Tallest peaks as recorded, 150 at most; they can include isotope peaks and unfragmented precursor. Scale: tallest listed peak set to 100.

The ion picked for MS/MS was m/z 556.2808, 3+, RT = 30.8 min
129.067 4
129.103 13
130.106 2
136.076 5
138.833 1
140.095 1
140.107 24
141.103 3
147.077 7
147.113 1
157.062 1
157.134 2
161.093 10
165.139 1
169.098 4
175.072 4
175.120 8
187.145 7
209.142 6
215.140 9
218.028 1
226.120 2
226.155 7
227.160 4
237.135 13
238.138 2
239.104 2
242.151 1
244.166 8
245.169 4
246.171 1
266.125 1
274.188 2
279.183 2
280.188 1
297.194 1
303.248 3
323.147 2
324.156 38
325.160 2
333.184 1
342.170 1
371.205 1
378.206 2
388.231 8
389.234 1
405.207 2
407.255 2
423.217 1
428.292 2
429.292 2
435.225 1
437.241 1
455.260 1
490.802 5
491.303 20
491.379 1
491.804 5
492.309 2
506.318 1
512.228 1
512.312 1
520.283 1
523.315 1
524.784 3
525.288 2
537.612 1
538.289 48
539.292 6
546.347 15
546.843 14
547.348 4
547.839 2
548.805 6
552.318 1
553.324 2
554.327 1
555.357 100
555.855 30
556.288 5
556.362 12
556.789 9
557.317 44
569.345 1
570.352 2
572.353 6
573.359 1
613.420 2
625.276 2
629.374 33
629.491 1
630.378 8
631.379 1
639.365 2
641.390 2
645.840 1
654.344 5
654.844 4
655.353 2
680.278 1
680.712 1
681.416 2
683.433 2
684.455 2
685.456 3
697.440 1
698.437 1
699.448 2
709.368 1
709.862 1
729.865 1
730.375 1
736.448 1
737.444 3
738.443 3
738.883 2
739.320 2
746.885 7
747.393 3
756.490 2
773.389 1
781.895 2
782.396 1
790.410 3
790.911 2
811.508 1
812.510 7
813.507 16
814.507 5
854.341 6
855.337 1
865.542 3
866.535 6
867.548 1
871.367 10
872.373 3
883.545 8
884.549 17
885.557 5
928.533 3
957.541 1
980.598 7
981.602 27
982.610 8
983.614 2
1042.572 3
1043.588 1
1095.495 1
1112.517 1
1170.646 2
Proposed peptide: SSGQHQNDK(prop)GK(prop)NVR (confidence 90%)
Molecular formula: C67H111N25O25 | Calculated monoisotopic mass: 1665.8183 Da | Explained intensity: 18% | Backbone bonds with an ion: 12 of 13 | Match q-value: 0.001 | Source protein: Basigin (BSG, P35613) | Position in protein: 367-380 | Observed mass: 1665.821 Da | Residues the ladder does not order: G3-Q4
Fragment matches: 147.08 is a(2), 157.06 is b(2)-H2O, 175.07 is b(2), 175.12 is y(1), 274.19 is y(2), 323.15 is int(GQH), 371.21 is y(3)-NH3, 388.23 is y(3), 389.23 is y(3) 13C, 407.26 is y(6)^2+, 572.35 is y(4), 573.36 is y(4) 13C, 625.28 is b(6), 629.37 is y(5), 630.38 is y(5) 13C, 631.38 is y(5) 13C2, 645.84 is y(10)-NH3^2+, 654.34 is y(10)^2+, 654.84 is y(10)^2+ 13C, 709.37 is y(11)-H2O^2+, 739.32 is b(7), 746.89 is y(12)^2+, 747.39 is y(12)^2+ 13C, 781.90 is y(13)-NH3^2+, 782.40 is y(13)-NH3^2+ 13C, 790.41 is y(13)^2+, 790.91 is y(13)^2+ 13C, 813.51 is y(6), 814.51 is y(6) 13C, 854.34 is b(8), 855.34 is b(8) 13C, 928.53 is y(7), 1042.57 is y(8), 1095.50 is b(10), 1170.65 is y(9)

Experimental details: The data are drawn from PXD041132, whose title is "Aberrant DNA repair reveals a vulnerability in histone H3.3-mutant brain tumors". Derived from Homo sapiens. Sample details: strain: U2OS; material: cells (histone gel bands from total extract). Proteolysis was carried out with trypsin. MS instrument: Q Exactive HF | fragmentation: HCD.